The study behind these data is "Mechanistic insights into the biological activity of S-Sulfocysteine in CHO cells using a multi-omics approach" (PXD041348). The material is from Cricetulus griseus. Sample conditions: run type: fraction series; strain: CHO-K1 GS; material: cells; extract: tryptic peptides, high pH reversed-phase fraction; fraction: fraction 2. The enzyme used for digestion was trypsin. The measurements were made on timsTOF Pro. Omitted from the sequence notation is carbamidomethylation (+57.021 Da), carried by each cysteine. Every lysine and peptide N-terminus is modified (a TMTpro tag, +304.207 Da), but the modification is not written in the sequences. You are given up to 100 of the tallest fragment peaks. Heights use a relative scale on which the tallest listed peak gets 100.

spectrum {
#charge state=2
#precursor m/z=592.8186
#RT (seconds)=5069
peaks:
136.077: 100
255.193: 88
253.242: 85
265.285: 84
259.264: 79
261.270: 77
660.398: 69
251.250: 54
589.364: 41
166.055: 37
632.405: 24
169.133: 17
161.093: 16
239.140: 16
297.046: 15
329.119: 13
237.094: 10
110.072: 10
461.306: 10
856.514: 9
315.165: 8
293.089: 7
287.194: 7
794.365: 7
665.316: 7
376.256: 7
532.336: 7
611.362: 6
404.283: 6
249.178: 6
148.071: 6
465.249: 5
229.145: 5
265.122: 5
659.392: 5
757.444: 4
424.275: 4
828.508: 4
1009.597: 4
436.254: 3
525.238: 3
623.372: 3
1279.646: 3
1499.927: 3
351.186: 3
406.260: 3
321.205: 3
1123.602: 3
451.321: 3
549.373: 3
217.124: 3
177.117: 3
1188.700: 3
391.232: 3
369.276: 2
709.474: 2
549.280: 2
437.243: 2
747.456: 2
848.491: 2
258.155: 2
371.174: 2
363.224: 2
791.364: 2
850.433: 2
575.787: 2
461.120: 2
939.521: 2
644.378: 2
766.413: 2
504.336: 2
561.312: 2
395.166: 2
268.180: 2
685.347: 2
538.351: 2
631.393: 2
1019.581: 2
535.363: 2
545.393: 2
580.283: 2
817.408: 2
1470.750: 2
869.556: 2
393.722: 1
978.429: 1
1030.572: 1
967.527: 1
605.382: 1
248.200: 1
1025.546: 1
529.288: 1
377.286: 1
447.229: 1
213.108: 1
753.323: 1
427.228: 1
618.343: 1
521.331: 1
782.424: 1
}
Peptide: VGAGAPVYM[+15.9949] (prob. 99%)
Modified residues: oxidation on M9; Elemental formula: C47[13C]7H86N10[15N]2O15S; Cleavages seen: 8 of 8; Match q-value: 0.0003; Observed mass: 1183.623 Da; Stretches of unproven order: none
Peak identities: 166.055 y1, 329.119 y2, 525.238 y4, 404.283 b1, 461.306 b2, 532.336 b3, 589.364 b4, 660.398 b5, 757.444 b6, 856.514 b7, 1019.581 b8, 632.405 a5, 136.077 immonium Y